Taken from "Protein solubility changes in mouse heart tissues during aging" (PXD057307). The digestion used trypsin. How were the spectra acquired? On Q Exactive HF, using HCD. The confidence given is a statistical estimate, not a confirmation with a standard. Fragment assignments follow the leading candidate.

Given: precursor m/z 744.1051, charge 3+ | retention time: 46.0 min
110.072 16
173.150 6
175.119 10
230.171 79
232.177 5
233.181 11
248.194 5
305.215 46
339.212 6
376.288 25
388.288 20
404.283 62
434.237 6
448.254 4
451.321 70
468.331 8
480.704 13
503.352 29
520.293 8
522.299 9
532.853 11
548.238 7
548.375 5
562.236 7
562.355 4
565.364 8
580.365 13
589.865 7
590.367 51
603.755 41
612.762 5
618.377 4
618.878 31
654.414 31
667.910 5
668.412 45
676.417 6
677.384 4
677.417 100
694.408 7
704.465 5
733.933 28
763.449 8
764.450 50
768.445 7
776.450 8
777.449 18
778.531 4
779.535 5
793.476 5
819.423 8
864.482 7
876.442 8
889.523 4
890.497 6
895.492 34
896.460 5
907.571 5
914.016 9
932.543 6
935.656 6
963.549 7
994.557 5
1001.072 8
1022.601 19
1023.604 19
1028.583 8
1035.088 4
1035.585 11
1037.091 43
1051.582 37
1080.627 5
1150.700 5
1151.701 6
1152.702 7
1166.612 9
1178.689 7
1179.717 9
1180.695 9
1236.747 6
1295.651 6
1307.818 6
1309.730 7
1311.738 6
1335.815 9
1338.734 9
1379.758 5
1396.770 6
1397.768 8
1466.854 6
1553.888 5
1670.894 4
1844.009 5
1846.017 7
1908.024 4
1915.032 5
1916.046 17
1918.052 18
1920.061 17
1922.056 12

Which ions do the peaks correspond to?
cleaved tag: 305.215
y3++: 339.212
a1: 376.288
b1: 404.283
y5++: 448.254
y1: 451.321
b3++: 468.331
b2: 503.352
b4++: 532.853
y2-H2O: 562.355
y2: 580.365
b5++: 590.367
b6++: 618.878
b7++: 668.412
internal K[+304.2071]ED: 677.384
y3: 677.417
b8++: 733.933
y4: 764.450
b9-H2O++: 768.445
internal VK[+304.2071]ED: 776.450
b9++: 777.449
y10++: 864.482
b11++: 890.497
y5: 895.492
y11++: 914.016
b3: 935.656
y6: 994.557
y7: 1051.582
y8: 1166.612
b5: 1179.717
b6: 1236.747
y9: 1295.651
a7: 1307.818
b7: 1335.815
b8: 1466.854
b9: 1553.888

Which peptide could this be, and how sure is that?
#1 [+304.2071]-VVK[+304.2071]EDGVMSPEK[+304.2071] (prob. 99%)

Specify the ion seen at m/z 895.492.
m/z 895.492 represents y5, namely the last 5 residues (MSPEK), charge 1+.

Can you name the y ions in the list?
y1, y2, y3, y4, y5, y6, y7, y8, y9, y10 and y11.

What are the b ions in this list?
b1, b2, b3, b4, b5, b6, b7, b8, b9 and b11.

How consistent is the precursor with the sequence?
Theory gives m/z 744.1026; the error is then +3.3 ppm.